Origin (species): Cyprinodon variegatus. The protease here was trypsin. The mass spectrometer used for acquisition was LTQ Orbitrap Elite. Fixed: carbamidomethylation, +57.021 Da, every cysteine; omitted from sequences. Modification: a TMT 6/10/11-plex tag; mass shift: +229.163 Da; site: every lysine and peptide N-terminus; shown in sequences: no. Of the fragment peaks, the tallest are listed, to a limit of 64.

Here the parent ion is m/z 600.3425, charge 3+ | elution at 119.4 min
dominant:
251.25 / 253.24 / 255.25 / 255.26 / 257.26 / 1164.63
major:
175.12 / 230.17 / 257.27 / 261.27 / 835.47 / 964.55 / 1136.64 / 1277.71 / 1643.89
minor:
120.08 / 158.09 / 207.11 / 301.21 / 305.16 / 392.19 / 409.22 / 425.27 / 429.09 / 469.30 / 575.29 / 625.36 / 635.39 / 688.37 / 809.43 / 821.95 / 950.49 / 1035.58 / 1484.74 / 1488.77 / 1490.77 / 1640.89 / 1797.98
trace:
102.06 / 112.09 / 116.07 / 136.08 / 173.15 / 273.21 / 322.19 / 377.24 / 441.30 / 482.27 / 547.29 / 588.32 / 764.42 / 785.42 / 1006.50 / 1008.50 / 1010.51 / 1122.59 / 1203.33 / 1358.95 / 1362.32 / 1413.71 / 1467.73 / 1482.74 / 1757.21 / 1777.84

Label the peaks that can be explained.
175.12 [y1]; 322.19 [y2]; 409.22 [y3]; 635.39 [y5]; 764.42 [y6]; 835.47 [y7]; 950.49 [y8]; 377.24 [b1]; 425.27 [b3²⁺]; 964.55 [b4]; 1035.58 [b5]; 1164.63 [b6]; 1277.71 [b7]; 158.09 [y1-NH3]; 305.16 [y2-NH3]; 392.19 [y3-NH3]; 1136.64 [a6]; 588.32 [internal KDD]; 102.06 [immonium E]; 112.09 [immonium R-NH3]; 120.08 [immonium F]; 230.17 [cleaved tag]

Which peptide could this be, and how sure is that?
FKDDAEIISFR
Reliability: 99%
Other possibilities: n/a

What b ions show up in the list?
b1, b3, b4, b5, b6 and b7.

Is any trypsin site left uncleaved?
Number missed: 1, directly after K2.

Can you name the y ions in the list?
y1, y2, y3, y5, y6, y7 and y8.

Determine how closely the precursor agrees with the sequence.
Error +1.4 ppm vs. calculated m/z 600.3416.